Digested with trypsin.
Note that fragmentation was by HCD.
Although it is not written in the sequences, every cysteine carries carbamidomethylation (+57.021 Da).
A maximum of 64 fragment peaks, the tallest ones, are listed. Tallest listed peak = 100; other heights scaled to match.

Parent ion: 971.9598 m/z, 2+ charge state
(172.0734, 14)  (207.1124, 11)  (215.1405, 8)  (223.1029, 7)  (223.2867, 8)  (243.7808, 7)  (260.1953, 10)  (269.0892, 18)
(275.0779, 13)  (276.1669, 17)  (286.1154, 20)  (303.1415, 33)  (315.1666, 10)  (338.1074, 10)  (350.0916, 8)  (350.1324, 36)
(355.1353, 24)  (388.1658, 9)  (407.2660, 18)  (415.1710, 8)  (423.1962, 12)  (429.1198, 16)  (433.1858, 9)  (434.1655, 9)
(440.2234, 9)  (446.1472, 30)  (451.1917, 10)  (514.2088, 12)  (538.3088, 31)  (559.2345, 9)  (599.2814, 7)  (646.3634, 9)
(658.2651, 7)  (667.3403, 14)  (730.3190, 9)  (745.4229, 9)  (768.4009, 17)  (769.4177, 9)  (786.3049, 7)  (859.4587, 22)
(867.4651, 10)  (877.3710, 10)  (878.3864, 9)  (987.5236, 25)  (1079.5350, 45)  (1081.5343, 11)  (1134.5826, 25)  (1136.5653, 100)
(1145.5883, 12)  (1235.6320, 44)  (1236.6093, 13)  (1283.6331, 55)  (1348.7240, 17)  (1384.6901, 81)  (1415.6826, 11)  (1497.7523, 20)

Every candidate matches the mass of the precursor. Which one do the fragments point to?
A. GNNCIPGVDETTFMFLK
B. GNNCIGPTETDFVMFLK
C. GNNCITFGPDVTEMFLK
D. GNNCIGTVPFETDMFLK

Which one? C, GNNCITFGPDVTEMFLK.

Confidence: firm
Assigned peaks:
260.1953: y2 +LK
407.2660: y3 +F
538.3088: y4 +M
667.3403: y5 +E
768.4009: y6 +T
867.4651: y7 +V
1079.5350: y9 +PD
1136.5653: y10 +G
1283.6331: y11 +F
1384.6901: y12 +T
1497.7523: y13 +I
172.0734: b2 +GN
286.1154: b3 +N
446.1472: b4 +C
559.2345: b5 +I
269.0892: b3-17
429.1198: b4-17
215.1405: int. IT
388.1658: int. NCI
Likely co-fragmented peptide: AYDIAGPYNDVNQFLTFQNVQIETR, charge 3, m/z 972.81; its peaks: y2 276.1669, b3 350.1324, y6 745.4229, y7 859.4587, y8 987.5236, y10 1235.6320, y11 1348.7240